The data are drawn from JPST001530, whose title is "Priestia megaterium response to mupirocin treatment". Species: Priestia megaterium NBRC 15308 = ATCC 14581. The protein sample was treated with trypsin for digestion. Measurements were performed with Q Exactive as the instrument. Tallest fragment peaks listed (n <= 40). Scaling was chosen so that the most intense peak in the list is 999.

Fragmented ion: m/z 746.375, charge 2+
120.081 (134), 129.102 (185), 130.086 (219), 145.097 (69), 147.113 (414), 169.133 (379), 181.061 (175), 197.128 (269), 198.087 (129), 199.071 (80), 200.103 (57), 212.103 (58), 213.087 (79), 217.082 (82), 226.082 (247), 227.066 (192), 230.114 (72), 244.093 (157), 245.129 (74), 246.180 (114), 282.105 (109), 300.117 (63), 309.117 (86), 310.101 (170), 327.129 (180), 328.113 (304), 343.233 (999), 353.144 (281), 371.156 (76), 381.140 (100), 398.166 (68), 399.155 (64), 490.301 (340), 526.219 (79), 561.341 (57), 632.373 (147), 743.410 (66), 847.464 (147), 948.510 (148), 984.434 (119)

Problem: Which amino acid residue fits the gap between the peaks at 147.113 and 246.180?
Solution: The step is 99.067; valine (V) has residue mass 99.068 and matches it.

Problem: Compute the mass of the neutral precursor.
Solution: It comes to 1490.735 Da, via (m/z − 1.00728) × 2.

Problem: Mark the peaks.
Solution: 120.081: imm(F) | 129.102: y1-H2O | 130.086: y1-NH3 | 147.113: y1 | 169.133: internal PV-CO | 197.128: internal PV | 199.071: internal DT-H2O | 200.103: internal AQ | 212.103: internal QT-H2O | 217.082: internal DT | 226.082: b2-H2O | 227.066: b2-NH3 | 230.114: internal QT | 244.093: b2 | 245.129: internal FP | 246.180: y2 | 327.129: b3-H2O | 328.113: b3-NH3 | 343.233: y3 | 398.166: b4-H2O | 399.155: b4-NH3 | 490.301: y4 | 526.219: b5-H2O | 561.341: y5 | 632.373: y6 | 743.410: y7-NH3 | 847.464: y8 | 948.510: y9 | 984.434: b10-H2O

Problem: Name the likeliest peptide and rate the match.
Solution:
1) QDTAQTSQAAFPVK (confidence 99%)